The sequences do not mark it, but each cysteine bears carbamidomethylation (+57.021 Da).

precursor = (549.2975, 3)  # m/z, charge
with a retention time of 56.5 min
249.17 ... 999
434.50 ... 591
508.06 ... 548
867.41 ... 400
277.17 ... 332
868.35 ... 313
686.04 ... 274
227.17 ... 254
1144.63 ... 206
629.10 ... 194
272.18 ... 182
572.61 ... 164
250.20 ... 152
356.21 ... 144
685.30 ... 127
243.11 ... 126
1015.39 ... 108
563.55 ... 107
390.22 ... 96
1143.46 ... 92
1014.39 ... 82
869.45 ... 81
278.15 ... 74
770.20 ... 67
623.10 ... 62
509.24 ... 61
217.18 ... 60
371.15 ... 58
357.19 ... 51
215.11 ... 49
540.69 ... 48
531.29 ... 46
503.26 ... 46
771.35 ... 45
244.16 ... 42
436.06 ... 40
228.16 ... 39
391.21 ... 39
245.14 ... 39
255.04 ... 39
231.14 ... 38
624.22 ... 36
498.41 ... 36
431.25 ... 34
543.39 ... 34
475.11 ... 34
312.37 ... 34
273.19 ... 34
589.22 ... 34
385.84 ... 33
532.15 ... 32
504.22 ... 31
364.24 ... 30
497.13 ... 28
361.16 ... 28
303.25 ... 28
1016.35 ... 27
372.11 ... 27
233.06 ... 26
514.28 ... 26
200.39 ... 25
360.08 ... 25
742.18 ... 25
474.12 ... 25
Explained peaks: {"272.18": "y2 +PR", "371.15": "y3 +V", "623.10": "y5 +DH", "770.20": "y6 +F", "385.84": "y6 2+", "867.41": "y7 +P", "434.50": "y7 2+", "1014.39": "y8 +F", "1143.46": "y9 +E", "572.61": "y9 2+", "685.30": "y11 2+ +LI", "277.17": "b2 +YI", "503.26": "b4 +LI", "249.17": "a2", "390.22": "b3 or b6 2+", "508.06": "y4 or y8 2+", "563.55": "y9-H2O 2+ or y9-NH3 2+", "629.10": "y10 2+ or b10-H2O 2+"}
Proposed peptide: YILIEFPFDHVPR
Assignment confidence: near certain
Theoretical neutral mass: 1644.8664 Da; Precursor error: +2.6 ppm; Intensity explained: 58%; Order taken from the database: Y1-I2, D9-H10, P12-R13

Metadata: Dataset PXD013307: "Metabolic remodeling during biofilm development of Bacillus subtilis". Organism(s): Bacillus subtilis subsp. subtilis NCIB 3610 = ATCC 6051 = DSM 10. Cell pellets lysed in 6 M guanidine HCl with heating, methanol precipitation, reduction/alkylation (TCEP/CAA) in urea, overnight trypsin digestion, Strata-X desalting; peptides analysed by nanoLC-MS/MS on Orbitrap instruments. Conditions of this sample: strain: NCIB 3610; material: pellicle biofilm cells; time: 28 h. The digesting enzyme was trypsin. How were the ions fragmented? By HCD. The fragment scans are low resolution (about ±0.5 m/z).